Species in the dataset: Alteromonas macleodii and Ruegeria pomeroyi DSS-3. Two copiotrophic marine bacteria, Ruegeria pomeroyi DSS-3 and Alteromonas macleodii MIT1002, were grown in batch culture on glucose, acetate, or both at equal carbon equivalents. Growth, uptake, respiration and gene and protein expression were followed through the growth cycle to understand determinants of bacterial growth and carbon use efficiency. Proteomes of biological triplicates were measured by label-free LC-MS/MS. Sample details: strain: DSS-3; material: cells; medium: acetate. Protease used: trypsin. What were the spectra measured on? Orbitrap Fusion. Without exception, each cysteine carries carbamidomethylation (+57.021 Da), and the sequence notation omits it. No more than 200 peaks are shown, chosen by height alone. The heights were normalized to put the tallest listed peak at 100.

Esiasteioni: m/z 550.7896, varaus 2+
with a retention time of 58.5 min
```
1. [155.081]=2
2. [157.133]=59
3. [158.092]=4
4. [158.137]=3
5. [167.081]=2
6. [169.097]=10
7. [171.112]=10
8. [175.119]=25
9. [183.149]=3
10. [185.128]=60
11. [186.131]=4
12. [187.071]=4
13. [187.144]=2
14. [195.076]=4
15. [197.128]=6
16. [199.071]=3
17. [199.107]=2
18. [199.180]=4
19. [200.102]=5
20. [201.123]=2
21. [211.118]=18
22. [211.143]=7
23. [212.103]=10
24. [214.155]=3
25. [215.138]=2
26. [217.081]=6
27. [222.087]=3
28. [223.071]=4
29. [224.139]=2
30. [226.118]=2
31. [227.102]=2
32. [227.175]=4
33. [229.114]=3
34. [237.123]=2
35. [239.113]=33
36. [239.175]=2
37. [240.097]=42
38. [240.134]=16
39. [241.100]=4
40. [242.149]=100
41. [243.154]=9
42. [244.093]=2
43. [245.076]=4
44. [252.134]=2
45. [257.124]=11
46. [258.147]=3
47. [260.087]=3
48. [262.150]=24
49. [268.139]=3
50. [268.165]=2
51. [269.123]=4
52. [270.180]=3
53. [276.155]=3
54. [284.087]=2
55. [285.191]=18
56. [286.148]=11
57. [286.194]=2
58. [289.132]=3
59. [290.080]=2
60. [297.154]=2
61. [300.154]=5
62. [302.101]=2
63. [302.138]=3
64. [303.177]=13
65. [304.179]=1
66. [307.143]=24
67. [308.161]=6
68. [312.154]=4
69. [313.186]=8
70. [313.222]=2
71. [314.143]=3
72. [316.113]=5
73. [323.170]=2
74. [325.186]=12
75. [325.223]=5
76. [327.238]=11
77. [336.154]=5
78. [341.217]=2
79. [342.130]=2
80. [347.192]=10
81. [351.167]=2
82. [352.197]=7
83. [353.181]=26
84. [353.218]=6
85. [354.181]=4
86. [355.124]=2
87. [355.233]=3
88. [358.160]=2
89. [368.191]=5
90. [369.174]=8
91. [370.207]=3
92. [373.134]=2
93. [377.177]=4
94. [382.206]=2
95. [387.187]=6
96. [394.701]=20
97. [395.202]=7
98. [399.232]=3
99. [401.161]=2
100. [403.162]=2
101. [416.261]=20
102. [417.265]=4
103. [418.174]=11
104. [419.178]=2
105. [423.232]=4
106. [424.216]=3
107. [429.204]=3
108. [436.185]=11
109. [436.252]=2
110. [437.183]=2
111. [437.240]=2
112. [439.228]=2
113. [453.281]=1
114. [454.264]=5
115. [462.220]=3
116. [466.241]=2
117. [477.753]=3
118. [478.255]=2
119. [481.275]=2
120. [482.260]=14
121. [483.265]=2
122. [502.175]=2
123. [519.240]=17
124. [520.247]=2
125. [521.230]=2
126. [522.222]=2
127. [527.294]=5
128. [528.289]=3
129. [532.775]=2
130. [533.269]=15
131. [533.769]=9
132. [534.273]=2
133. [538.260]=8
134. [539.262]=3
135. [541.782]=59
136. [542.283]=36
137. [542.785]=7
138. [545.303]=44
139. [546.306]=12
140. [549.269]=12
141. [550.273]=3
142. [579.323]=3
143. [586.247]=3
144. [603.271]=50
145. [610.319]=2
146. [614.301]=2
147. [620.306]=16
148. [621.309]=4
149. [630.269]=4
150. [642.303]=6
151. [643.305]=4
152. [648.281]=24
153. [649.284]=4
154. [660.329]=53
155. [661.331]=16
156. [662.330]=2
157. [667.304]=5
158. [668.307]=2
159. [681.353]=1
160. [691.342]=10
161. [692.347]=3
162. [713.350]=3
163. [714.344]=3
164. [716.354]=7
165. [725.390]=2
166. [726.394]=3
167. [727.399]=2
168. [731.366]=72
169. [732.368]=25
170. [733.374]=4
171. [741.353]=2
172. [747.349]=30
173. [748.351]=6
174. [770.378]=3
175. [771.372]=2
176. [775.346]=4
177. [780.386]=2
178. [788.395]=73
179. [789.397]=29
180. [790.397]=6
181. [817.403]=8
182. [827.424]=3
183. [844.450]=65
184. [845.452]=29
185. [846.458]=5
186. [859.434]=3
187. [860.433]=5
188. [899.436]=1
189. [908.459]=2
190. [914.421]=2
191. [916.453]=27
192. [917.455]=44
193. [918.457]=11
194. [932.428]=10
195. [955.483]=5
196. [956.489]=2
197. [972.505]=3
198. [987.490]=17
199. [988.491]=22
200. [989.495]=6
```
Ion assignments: 307.14 (y2) | 436.19 (y3) | 620.31 (y5) | 691.34 (y6) | 788.40 (y7) | 394.70 (y7++) | 859.43 (y8) | 916.45 (y9) | 987.49 (y10) | 185.13 (b2) | 242.15 (b3) | 313.19 (b4) | 481.28 (b6) | 289.13 (y2-H2O) | 418.17 (y3-H2O) | 770.38 (y7-H2O) | 771.37 (y7-NH3) | 224.14 (b3-H2O) | 157.13 (a2) | 214.16 (a3) | 285.19 (a4) | 453.28 (a6) | 541.78 (prec-H2O++) | 200.10 (int. AGA) | 226.12 (int. GAP) | 240.13 (int. APA) | 297.15 (int. AGAP) | 353.22 (int. PAAL) | 403.16 (int. LEC) | 482.26 (int. PAALE) | 158.14 (a2 isotope) | 186.13 (b2 isotope) | 243.15 (b3 isotope) | 286.19 (a4 isotope) | 395.20 (y7++ isotope) | 419.18 (y3-H2O isotope) | 483.27 (int. PAALE isotope) | 542.28 (prec-H2O++ isotope) | 542.79 (prec-H2O++ 2nd isotope) | 621.31 (y5 isotope) | 692.35 (y6 isotope) | 789.40 (y7 isotope) | 790.40 (y7 2nd isotope)
Sequence: IAGAPAALECK (very high)
Mods: only the fixed ones | Formula: C47H81N13O15S | Calculated mass: 1099.5696 Da | Precursor error: -4.5 ppm | Share of listed intensity explained: 36% | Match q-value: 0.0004 | Source protein: Flavin reductase like domain-containing protein (SPO3056, Q5LNZ6) | Residues: 127-137 | Neutral mass: 1099.565 Da
Probable co-eluting peptide: QQLADELQR, charge 2, m/z 550.79; its peaks: 175.12 (y1) | 257.12 (b2) | 303.18 (y2) | 370.21 (b3) | 416.26 (y3) | 545.30 (y4) | 660.33 (y5) | 731.37 (y6) | 844.45 (y7) | 972.51 (y8)